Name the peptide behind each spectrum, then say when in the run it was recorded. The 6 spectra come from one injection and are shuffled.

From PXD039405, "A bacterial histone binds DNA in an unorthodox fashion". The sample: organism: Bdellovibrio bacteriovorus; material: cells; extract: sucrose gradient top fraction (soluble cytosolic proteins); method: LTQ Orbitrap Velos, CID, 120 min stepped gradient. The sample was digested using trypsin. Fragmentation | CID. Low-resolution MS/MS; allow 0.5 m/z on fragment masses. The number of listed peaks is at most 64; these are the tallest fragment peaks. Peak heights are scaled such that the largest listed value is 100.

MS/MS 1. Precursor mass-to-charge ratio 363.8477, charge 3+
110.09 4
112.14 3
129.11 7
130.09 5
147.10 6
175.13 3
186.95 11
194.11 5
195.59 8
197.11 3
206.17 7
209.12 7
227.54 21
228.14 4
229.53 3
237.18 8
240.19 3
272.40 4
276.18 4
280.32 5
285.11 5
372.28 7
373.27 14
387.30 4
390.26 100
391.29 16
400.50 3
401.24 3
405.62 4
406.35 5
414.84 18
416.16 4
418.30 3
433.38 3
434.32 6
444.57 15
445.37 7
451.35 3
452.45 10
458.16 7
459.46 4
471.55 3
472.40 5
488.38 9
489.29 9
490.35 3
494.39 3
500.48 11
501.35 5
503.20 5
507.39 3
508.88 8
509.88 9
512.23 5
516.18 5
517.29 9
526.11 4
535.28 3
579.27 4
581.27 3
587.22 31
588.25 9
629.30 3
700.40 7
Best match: ADRDEIQSR
Confidence: 99%
Marked peaks: 175.13 y1+ | 186.95 b2+ | 373.27 y3-NH3+ | 390.26 y3+ | 391.29 y3+ isotope | 414.84 b7++ | 452.45 y7++ | 503.20 y4+ | 509.88 y8++ | 587.22 b5+ | 588.25 b5+ isotope | 700.40 b6+
Eluted at 25.3 min

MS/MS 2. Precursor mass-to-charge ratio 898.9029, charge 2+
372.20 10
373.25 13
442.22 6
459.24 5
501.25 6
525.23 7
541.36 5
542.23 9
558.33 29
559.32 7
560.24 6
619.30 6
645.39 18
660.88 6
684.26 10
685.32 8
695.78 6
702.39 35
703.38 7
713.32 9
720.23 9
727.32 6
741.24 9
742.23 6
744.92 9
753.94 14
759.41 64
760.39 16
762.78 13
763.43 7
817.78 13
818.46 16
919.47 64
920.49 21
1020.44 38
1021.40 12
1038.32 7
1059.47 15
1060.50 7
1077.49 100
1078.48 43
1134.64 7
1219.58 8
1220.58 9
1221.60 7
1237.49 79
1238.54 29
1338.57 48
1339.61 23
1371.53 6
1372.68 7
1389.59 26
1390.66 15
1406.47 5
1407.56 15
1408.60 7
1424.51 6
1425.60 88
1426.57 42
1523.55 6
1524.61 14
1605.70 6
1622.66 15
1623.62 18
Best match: GSQVSTC(cam)GTC(cam)GGSGQVVR
Confidence: 99%
Marked peaks: 372.20 b4+ | 373.25 y3+ | 442.22 b5-NH3+ | 459.24 b5+ | 501.25 y4+ | 541.36 y5-NH3+ | 542.23 b6-H2O+ | 558.33 y5+ | 559.32 y5+ isotope | 560.24 b6+ | 619.30 y12++ | 645.39 y6+ | 660.88 y13-H2O++ | 702.39 y7+ | 713.32 y14++ | 720.23 b7+ | 753.94 y15-H2O++ | 759.41 y8+ | 760.39 y8+ isotope | 762.78 y15++ | 919.47 y9+ | 920.49 y9+ isotope | 1020.44 y10+ | 1038.32 b10+ | 1059.47 y11-H2O+ | 1077.49 y11+ | 1078.48 y11+ isotope | 1219.58 y12-H2O+ | 1220.58 y12-NH3+ | 1221.60 y12-NH3+ isotope | 1237.49 y12+ | 1238.54 y12+ isotope | 1338.57 y13+ | 1339.61 y13+ isotope | 1406.47 b15-H2O+ | 1407.56 b15-NH3+ or y14-H2O+ | 1424.51 b15+ | 1425.60 y14+ | 1426.57 y14+ isotope | 1523.55 b16+ | 1524.61 y15+ | 1605.70 b17-NH3+ | 1622.66 b17+ | 1623.62 b17+ isotope
Eluted at 44.8 min

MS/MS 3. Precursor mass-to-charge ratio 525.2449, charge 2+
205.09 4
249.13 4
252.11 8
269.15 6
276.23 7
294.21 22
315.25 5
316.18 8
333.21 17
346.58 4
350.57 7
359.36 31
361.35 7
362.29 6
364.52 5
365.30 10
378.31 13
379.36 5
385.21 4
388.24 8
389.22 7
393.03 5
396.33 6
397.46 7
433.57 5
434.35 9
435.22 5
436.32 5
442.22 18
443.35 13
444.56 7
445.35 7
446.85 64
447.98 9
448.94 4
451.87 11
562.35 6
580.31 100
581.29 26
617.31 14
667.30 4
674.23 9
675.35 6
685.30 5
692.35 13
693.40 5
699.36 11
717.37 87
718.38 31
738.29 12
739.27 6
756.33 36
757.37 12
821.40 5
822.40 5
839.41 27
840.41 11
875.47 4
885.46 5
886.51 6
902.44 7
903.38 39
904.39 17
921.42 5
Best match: M(ox)GQHGGTAFK
Confidence: 99%
Marked peaks: 205.09 b2+ | 276.23 y2-H2O+ | 294.21 y2+ | 315.25 b3-H2O+ | 316.18 b3-NH3+ | 333.21 b3+ | 359.36 y7++ | 365.30 y3+ | 442.22 a4+ | 451.87 y9++ | 562.35 y6-H2O+ | 580.31 y6+ | 581.29 y6+ isotope | 667.30 b7-H2O+ | 685.30 b7+ | 699.36 y7-H2O+ | 717.37 y7+ | 718.38 y7+ isotope | 738.29 b8-H2O+ | 756.33 b8+ | 757.37 b8+ isotope | 902.44 y9+ | 903.38 b9+ | 904.39 b9+ isotope
Eluted at 23.6 min

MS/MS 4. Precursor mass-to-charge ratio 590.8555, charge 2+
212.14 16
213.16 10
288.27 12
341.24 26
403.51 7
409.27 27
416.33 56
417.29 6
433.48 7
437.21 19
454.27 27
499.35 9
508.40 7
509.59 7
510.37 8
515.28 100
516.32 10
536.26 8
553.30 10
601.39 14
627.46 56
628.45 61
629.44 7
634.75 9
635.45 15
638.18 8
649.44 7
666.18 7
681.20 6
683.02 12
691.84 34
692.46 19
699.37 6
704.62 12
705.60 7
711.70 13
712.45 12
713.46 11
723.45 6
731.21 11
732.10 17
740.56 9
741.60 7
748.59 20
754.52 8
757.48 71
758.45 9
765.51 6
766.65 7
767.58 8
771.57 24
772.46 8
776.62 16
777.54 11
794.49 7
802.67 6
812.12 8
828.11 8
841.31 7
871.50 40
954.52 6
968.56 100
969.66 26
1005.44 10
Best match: IVPNELVQLR
Confidence: 99%
Marked peaks: 213.16 b2+ | 288.27 y2+ | 416.33 y3+ | 417.29 y3+ isotope | 515.28 y4+ | 516.32 y4+ isotope | 536.26 b5-NH3+ | 553.30 b5+ | 628.45 y5+ | 629.44 y5+ isotope | 649.44 b6-NH3+ | 757.48 y6+ | 758.45 y6+ isotope | 765.51 b7+ | 871.50 y7+ | 968.56 y8+ | 969.66 y8+ isotope
Eluted at 102.3 min

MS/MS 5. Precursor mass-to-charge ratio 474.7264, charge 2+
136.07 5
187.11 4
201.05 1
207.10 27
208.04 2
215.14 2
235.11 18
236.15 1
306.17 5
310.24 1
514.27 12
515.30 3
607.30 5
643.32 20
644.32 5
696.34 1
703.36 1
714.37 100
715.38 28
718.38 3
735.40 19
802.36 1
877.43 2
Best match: AYAEGFYK
Confidence: 99%
Marked peaks: 136.07 Y immonium | 207.10 a2+ | 235.11 b2+ | 306.17 b3+ | 310.24 y2+ | 514.27 y4+ | 515.30 y4+ isotope | 643.32 y5+ | 644.32 y5+ isotope | 696.34 y6-H2O+ | 714.37 y6+ | 715.38 y6+ isotope | 802.36 b7+ | 877.43 y7+
Eluted at 65.3 min

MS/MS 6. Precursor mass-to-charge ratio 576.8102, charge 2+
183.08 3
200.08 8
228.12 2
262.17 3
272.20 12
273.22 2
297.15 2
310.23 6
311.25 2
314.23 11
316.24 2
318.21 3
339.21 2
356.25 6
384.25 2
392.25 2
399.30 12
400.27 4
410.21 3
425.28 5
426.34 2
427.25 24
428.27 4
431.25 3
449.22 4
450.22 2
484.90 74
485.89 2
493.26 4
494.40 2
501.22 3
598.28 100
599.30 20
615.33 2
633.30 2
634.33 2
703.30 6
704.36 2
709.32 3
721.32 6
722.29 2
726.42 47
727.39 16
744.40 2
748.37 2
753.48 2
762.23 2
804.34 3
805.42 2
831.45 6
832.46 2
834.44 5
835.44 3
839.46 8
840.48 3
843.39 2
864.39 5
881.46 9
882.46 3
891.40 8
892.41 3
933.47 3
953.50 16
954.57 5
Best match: AQNIQPTQPR
Confidence: 99%
Marked peaks: 183.08 b2-NH3+ | 200.08 b2+ | 272.20 y2+ | 297.15 b3-NH3+ | 314.23 b3+ | 399.30 a4+ | 400.27 y3+ | 410.21 b4-NH3+ | 427.25 b4+ | 428.27 b4+ isotope | 501.22 y4+ | 598.28 y5+ | 599.30 y5+ isotope | 709.32 y6-NH3+ | 726.42 y6+ | 727.39 y6+ isotope | 839.46 y7+ | 840.48 y7+ isotope | 864.39 b8-NH3+ | 881.46 b8+ | 882.46 b8+ isotope | 953.50 y8+ | 954.57 y8+ isotope
Eluted at 35.6 min